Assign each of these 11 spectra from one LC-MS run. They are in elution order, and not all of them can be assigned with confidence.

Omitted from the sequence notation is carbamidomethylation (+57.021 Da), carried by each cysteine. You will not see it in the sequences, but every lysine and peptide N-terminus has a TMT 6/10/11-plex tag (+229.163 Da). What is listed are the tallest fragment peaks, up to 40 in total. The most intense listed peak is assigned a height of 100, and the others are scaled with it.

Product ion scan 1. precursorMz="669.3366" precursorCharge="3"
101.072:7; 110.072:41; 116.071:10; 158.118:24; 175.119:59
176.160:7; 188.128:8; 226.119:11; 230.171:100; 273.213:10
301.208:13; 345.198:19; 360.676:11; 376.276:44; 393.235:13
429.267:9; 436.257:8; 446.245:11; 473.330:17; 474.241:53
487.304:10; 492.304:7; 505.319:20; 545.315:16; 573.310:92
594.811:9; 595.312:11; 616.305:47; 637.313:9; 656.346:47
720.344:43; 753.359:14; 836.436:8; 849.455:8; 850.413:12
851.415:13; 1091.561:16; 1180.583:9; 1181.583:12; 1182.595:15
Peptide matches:
1) DEVM[+15.9949]PPPLQHPQTDR at M+1 | fairly confident, 85%
Molecular formula: C83[13C]4H138N23[15N]O28S; Residues whose order the peaks leave open: P7-Q9, P11-D14
Explained peaks:
101.072  immonium Q
110.072  immonium H
175.119  y_1
226.119  internal PQ
230.171  tag ion
345.198  b_1
436.257  internal PPLQ
446.245  a_2
474.241  b_2
545.315  a_3
573.310  b_3
594.811  y_10(2+)
595.312  y_10(2+) M+1
616.305  y_5
656.346  b_4-CH4SO
720.344  b_4
753.359  y_6
1091.561  y_9

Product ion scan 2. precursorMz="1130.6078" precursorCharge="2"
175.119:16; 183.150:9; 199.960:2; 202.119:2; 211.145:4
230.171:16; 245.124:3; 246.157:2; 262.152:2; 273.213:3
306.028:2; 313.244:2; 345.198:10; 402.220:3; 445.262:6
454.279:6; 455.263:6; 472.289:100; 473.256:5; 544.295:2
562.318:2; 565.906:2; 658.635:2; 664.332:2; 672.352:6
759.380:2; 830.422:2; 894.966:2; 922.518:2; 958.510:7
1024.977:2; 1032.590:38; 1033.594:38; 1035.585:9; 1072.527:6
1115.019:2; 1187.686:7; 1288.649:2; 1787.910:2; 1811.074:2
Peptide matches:
1) DGAAQSAKPASETDPLSR at M+1 | confident, 99%
Molecular formula: C89[13C]8H161N25[15N]2O34; Residues whose order the peaks leave open: P9-D14, P15-L16
Explained peaks:
175.119  y_1
183.150  internal PL-CO
211.145  internal PL
230.171  tag ion
245.124  y_2-NH3
262.152  y_2
345.198  b_1
402.220  b_2
445.262  a_3
454.279  y_4-H2O
455.263  y_4-NH3
472.289  y_4
473.256  b_3
544.295  b_4
672.352  b_5
759.380  b_6
830.422  b_7
1072.527  y_10
1187.686  b_8
1787.910  b_14

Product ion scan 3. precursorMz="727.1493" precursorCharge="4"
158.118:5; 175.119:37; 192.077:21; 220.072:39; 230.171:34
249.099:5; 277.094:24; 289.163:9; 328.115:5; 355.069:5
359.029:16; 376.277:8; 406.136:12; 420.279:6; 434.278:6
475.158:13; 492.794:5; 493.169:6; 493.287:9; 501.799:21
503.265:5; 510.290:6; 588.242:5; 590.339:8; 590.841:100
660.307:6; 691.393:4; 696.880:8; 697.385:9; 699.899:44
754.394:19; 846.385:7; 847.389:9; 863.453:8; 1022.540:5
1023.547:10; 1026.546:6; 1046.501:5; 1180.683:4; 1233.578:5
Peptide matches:
1) HE[+14.0157]KPTDPDDPLADQNIKDR | tentative, 40%
Explained peaks:
175.119  y_1
230.171  tag ion
328.115  internal DPD
434.278  b_3(2+)
492.794  y_6-H2O(2+)
493.287  y_6-NH3(2+)
501.799  y_6(2+)
503.265  b_9(3+)
510.290  b_2
590.841  b_6(2+)
691.393  y_10-NH3(2+)
696.880  b_8(2+)
697.385  b_8(2+) M+1
699.899  y_10(2+)
754.394  b_9(2+)
863.453  y_13(2+)
1180.683  b_6

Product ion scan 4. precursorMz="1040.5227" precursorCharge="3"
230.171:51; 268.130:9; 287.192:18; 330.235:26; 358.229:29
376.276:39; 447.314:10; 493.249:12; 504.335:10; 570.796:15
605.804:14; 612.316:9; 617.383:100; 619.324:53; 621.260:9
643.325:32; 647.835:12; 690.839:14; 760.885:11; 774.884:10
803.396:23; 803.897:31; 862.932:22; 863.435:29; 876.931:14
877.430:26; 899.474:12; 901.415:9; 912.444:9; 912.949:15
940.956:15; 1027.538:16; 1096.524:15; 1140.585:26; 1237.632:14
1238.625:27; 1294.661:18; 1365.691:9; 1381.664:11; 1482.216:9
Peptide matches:
1) GAP[+15.9949]GDRGEAGPP[+15.9949]GPAGFAGPPGADGQP[+15.9949]GAK | leaning, 70%
Explained peaks:
230.171  tag ion
268.130  internal GPP[+15.9949]
287.192  b_1
330.235  a_2
358.229  b_2
376.276  y_1
447.314  y_2
493.249  b_8(2+)
504.335  y_3
605.804  b_11(2+)
617.383  y_4
643.325  b_5
690.839  b_13(2+)
774.884  b_15(2+)
803.396  b_16(2+)
803.897  b_16(2+) M+1
876.931  b_17(2+)
877.430  b_17(2+) M+1
899.474  y_7-H2O
912.444  b_18(2+)
912.949  b_18(2+) M+1
940.956  b_19(2+)
1027.538  y_9-H2O
1096.524  b_10-NH3
1381.664  y_28(2+)

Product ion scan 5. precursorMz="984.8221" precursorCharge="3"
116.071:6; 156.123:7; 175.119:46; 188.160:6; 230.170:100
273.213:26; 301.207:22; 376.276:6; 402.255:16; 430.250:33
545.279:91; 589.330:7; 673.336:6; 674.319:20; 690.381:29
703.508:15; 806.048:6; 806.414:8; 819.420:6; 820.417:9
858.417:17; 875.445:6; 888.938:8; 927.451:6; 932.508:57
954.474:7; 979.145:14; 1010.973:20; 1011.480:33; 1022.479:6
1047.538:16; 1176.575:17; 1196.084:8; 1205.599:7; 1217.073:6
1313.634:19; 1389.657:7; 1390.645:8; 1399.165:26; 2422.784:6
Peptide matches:
1) AEDQGQYTCKHEDLETSAE[+14.0157]LR | fairly confident, 85%
Molecular formula: C118[13C]8H200N32[15N]2O45S; Residues whose order the peaks leave open: G5-Q6, Y7-K10, S17-L20
Explained peaks:
175.119  y_1
230.170  tag ion
273.213  a_1
301.207  b_1
402.255  a_2
430.250  b_2
545.279  b_3
589.330  y_5
673.336  b_4
690.381  y_6
819.420  y_7
820.417  b_10(2+)
858.417  b_6
888.938  b_11(2+)
932.508  y_8
979.145  precursor-NH3(3+)
1010.973  b_13(2+)
1011.480  b_13(2+) M+1
1047.538  y_9
1176.575  y_10
1196.084  y_18-NH3(2+)
1217.073  b_17-H2O(2+)
1313.634  y_11
1389.657  b_20(2+)

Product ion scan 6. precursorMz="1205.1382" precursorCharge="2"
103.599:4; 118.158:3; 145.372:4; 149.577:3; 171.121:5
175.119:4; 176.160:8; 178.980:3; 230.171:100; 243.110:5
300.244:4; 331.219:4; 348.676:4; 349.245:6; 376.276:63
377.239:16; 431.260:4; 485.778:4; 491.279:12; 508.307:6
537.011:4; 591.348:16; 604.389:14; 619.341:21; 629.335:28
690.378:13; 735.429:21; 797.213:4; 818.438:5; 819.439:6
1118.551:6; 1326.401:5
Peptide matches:
1) FNQAQEGNIQNTVMLDK at M+1 | confident, 98%
Molecular formula: C98[13C]8H172N26[15N]2O33S; Residues whose order the peaks leave open: E6-N8, I9-V13, L15-D16
Explained peaks:
230.171  tag ion
243.110  internal NQ
349.245  a_1
376.276  y_1
377.239  b_1
491.279  b_2
591.348  a_3
604.389  y_3
619.341  b_3
690.378  b_4
735.429  y_4
818.438  b_5
819.439  b_5 M+1
1118.551  b_8

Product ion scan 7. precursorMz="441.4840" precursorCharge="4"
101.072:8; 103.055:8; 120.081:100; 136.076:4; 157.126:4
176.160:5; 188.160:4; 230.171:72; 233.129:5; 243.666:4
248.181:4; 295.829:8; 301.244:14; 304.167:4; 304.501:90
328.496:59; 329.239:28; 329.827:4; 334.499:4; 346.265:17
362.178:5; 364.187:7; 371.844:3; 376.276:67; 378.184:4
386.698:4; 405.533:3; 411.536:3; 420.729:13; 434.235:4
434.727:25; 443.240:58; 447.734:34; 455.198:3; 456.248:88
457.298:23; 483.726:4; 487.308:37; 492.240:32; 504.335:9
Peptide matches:
1) VQPYLDEFQK plus a calcium ion in place of two protons (+37.947 Da), site not determined | tentative, 40%
Explained peaks:
101.072  immonium Q
120.081  immonium F
136.076  immonium Y
230.171  tag ion
301.244  a_1
329.239  b_1
376.276  y_1
457.298  b_2
487.308  y_2-NH3
504.335  y_2

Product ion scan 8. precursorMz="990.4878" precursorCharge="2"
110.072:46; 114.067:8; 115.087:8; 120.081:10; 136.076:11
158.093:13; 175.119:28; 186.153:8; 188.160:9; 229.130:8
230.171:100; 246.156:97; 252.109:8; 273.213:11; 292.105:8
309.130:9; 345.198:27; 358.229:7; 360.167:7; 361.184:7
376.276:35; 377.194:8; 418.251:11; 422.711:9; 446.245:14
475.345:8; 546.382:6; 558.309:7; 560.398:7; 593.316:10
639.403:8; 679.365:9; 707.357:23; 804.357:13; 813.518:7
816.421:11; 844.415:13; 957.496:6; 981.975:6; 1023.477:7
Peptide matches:
1) DTFNHLTTW[+31.9898]LEDAR | fairly confident, 85%
Molecular formula: C84[13C]4H131N22[15N]O29; Residues whose order the peaks leave open: T7-E11
Explained peaks:
110.072  immonium H
120.081  immonium F
158.093  y_1-NH3
175.119  y_1
229.130  y_2-NH3
230.171  tag ion
246.156  y_2
252.109  internal NH
345.198  b_1
361.184  y_3
418.251  a_2
446.245  b_2
593.316  b_3
679.365  a_4
707.357  b_4
804.357  y_6-NH3
816.421  a_5
844.415  b_5
957.496  b_6
981.975  precursor-NH3(2+)
1023.477  y_8

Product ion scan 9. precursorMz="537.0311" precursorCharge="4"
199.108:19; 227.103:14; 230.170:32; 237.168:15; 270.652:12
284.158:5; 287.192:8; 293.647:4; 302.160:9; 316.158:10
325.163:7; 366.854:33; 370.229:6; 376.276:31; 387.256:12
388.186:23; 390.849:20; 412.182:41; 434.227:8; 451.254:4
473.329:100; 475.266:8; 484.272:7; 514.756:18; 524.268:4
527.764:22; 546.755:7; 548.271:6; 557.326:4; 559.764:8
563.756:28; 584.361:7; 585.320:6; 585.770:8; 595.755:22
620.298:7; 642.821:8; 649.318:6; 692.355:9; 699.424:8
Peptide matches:
1) GM[+15.9949]NTLVGYDLVPEPK + a calcium ion in place of two protons (+37.947 Da) (site open) | fairly confident, 90%
Explained peaks:
230.170  tag ion
237.168  y_2(2+)
287.192  b_1
370.229  b_2-CH4SO
376.276  y_1
434.227  b_2
473.329  y_2
484.272  b_3-CH4SO
524.268  y_7-NH3(2+)
548.271  b_3
584.361  y_3-H2O
585.320  b_4-CH4SO
642.821  y_9(2+)
649.318  b_4
692.355  y_10(2+)
699.424  y_4

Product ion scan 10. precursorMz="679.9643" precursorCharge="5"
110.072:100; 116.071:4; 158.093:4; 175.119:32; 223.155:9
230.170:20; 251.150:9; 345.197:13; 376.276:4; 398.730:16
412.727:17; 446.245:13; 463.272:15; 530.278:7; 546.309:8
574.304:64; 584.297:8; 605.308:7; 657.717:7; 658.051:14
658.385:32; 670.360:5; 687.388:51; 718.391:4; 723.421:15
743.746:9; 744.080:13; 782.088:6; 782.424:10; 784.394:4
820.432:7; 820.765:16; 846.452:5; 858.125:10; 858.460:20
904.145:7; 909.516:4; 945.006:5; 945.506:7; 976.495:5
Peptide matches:
1) DTQLHLDDALRGQE[+14.0157]DLKEQLAMVER | leaning, 65%
2) DTQLHLDDALRGQED[+14.0157]LKEQLAMVER | doubtful, 10%
3) DTQLHLDDALRGQEDLKE[+14.0157]QLAMVER | doubtful, 5%
These differ only in where the modification sits.
Explained peaks, assuming the first:
110.072  immonium H
158.093  y_1-NH3
175.119  y_1
223.155  internal LH-CO
230.170  tag ion
251.150  internal LH
345.197  b_1
412.727  b_5(2+)
446.245  b_2
546.309  a_3
574.304  b_3
584.297  b_8(2+)
605.308  y_5
670.360  b_4-NH3
687.388  b_4
718.391  y_6
723.421  y_10(2+)
743.746  y_17(3+)
744.080  y_17(3+) M+1
782.088  y_18(3+)
782.424  y_18(3+) M+1
820.432  y_19(3+)
820.765  y_19(3+) M+1
846.452  y_7
858.125  y_20(3+)
858.460  y_20(3+) M+1
945.006  y_14(2+)
945.506  y_14(2+) M+1

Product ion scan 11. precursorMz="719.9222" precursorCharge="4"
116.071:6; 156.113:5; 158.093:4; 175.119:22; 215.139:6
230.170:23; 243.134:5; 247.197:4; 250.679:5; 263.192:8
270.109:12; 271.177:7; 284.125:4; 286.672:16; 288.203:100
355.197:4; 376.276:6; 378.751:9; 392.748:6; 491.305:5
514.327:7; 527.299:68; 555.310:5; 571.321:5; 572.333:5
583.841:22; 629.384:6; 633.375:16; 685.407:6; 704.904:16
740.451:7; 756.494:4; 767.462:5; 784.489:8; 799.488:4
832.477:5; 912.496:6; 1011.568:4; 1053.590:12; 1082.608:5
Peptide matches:
1) ARDIVPGDIVE[+14.0157]VAVGDKVPADIR | leaning, 70%
2) ARDIVPGDIVE[+14.0157]VAVGDKVPADLR | doubtful, 20%
The I/L forms fit the peaks equally well.
Explained peaks, assuming the first:
158.093  y_1-NH3
175.119  y_1
215.139  internal VE[+14.0157]-CO
230.170  tag ion
243.134  internal VE[+14.0157]
270.109  internal PGD
271.177  y_2-NH3
284.125  internal PAD
286.672  b_3(2+)
288.203  y_2
392.748  b_5(2+)
514.327  y_7(2+)
527.299  b_8(2+)
555.310  b_3-NH3
571.321  y_5
572.333  b_3
583.841  b_9(2+)
629.384  internal VGDK
633.375  b_10(2+)
704.904  b_11(2+)
756.494  a_5
767.462  b_5-NH3
784.489  b_5
1053.590  b_8

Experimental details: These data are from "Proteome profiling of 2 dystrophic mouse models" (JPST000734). The origin of the sample is Mus musculus. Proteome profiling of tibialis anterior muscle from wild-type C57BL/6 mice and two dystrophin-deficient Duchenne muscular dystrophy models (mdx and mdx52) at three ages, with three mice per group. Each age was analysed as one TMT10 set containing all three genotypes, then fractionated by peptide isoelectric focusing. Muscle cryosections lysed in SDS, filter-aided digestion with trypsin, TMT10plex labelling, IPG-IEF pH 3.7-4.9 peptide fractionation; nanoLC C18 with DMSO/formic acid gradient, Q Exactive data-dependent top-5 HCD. Sample conditions: strain: C57BL/6 background; material: tibialis anterior muscle; health: mixed: healthy and Duchenne muscular dystrophy models; time: 16 weeks of age; multiplexed genotypes: wild type, mdx, mdx52 (3 mice each); fraction: IEF fraction 45. Protease: trypsin. Run on Q Exactive, fragmented with HCD.